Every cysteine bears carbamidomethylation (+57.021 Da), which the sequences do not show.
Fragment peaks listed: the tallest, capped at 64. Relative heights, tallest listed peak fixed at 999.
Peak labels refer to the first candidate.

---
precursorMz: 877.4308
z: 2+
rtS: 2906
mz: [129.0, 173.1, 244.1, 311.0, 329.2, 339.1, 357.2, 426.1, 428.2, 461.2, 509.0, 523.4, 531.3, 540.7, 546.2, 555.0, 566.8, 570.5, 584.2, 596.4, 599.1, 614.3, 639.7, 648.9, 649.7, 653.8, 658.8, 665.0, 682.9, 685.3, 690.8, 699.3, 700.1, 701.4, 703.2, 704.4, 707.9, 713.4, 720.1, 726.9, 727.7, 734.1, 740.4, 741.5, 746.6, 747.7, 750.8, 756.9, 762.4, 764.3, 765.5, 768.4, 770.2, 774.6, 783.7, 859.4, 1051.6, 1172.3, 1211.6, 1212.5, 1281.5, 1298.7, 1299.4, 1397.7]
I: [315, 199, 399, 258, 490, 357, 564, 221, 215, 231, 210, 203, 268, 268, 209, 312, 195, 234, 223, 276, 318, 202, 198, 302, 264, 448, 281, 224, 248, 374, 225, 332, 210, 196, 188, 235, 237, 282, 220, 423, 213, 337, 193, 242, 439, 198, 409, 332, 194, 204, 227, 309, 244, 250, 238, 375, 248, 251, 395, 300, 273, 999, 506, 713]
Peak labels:
  531.3 y5
  1051.6 y9
  1211.6 y10
  1298.7 y11
  1397.7 y12
  699.3 y12++
  244.1 b3
  357.2 b4
  703.2 b7
  1281.5 y11-NH3
  339.1 b4-H2O
  685.3 b7-H2O
  329.2 a4
  428.2 a5
  129.0 a2 or y1-H2O
  1212.5 y10 iso1
Match: VGSIVSCNYNEAGQKK [highly likely]
Mods: only the fixed ones | Elemental formula: C73H120N22O26S | Intensity explained: 34% | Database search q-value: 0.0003 | Protein: Bet v I/Major latex protein domain-containing protein (LOC101264312, A0A3Q7FZ65) | Location: 52-67 | Species: Solanum lycopersicum | Neutral mass: 1752.847 Da | Residues whose order the peaks leave open: V1-S3, N8-E11, A12-K16

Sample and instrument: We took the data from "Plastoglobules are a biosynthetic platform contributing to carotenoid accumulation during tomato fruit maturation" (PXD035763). The analysed material came from Solanum lycopersicum. Sample details: strain: Micro-Tom; material: fruit plastoglobules. Digestion protease: trypsin. Acquired on Orbitrap Exploris 480. Low-resolution MS/MS; allow 0.5 m/z on fragment masses.